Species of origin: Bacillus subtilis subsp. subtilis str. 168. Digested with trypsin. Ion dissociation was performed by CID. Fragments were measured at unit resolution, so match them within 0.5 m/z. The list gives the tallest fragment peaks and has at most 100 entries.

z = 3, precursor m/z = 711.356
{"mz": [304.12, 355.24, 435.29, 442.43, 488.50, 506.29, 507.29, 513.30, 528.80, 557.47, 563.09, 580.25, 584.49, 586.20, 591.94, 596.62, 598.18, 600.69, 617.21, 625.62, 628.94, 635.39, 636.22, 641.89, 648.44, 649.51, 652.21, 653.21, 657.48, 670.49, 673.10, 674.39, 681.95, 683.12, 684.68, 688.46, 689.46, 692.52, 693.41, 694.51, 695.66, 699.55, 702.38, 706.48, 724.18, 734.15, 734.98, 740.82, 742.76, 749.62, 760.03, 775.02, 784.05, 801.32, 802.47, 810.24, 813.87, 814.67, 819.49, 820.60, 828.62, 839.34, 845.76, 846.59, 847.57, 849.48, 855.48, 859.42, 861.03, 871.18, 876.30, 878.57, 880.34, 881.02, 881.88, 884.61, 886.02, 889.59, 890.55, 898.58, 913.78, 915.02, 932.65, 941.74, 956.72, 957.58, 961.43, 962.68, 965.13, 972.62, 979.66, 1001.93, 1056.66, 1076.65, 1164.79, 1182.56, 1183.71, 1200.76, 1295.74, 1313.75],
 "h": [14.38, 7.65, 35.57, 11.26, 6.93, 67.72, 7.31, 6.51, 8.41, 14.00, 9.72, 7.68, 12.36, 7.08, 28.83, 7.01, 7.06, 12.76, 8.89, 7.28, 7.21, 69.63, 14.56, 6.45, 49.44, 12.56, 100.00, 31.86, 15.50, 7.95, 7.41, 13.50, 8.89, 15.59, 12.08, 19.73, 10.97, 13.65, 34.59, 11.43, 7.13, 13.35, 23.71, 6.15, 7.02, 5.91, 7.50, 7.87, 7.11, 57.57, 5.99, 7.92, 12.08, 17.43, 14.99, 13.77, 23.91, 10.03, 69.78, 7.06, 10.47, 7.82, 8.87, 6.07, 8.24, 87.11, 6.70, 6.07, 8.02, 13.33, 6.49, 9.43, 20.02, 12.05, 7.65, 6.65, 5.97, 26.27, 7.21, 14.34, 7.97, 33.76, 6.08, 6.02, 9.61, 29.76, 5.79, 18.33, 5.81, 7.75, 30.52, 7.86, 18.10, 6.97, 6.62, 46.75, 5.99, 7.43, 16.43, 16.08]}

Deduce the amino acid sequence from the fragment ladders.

The 3+ precursor ion, m/z 711.356, has neutral mass 2131.046 Da.

Start at 19.018 (water plus a proton) and follow the y series from the C-terminus:
y2 304.12: +285.10 = a gap that may be E + R, or V + W (this step gives no order)
y3 435.29: +131.17 = M
y4 506.29: +71.00 = A
y5 635.39: +129.10 = E
y6 706.48: +71.09 = A
y7 819.49: +113.01 = L/I
y8 932.65: +113.16 = L/I
y10 1076.65: +144.00 = a gap that may be G + S (this step gives no order)
Step from the final y ion to the whole peptide (MH+): 1055.40 = an unassigned stretch

Here is the b series, read from the N-terminus and starting from a proton (1.007):
b(n) 355.24: +354.23 = an unassigned stretch
b(n) 442.43: +87.19 = S
b(n) 513.30: +70.87 = A
b(n) 584.49: +71.19 = A
b(n) 699.55: +115.06 = D
b(n) 828.62: +129.07 = E
b(n) 957.58: +128.96 = E
b(n) 1056.66: +99.08 = V
b(n) 1200.76: +144.10 = a gap that may be G + S (this step gives no order)
b(n) 1313.75: +112.99 = L/I

Combined: (354.23 Da)SAADEEV(144.10 Da)LLAEAM(285.10 Da). These steps give only the mass of each gap. Leu and Ile weigh the same, so both are written L.

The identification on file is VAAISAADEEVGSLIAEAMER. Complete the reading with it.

354.23 Da is VAAI, whose residues add up to 354.227.
144.10 Da is GS, whose residues add up to 144.053.
285.10 Da is ER, whose residues add up to 285.144.
Total: 2131.047 Da calculated, 2131.046 Da from the precursor.

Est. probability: 0.99
Peak identities: {"b18++": 849.48, "y7": 819.49, "y5": 635.39, "y4": 506.29, "b16++": 749.62, "b14-H2O++": 648.44, "y3": 435.29, "b19++": 915.02, "b20++": 979.66, "b10": 957.58, "b13-H2O++": 591.94, "y17++": 889.59, "b17++": 813.87, "b11": 1056.66, "b14-H2O": 1295.74, "b14": 1313.75, "b14++": 657.48, "y5 isotope": 636.22, "y2": 304.12, "b12++": 557.47, "b8": 699.55, "b7": 584.49, "b5": 442.43, "b9": 828.62, "b11++": 528.80, "y14++": 775.02, "b4": 355.24, "b13": 1200.76, "y4 isotope": 507.29, "y7 isotope": 820.60, "y10": 1076.65, "b6": 513.30, "y6": 706.48, "y8": 932.65}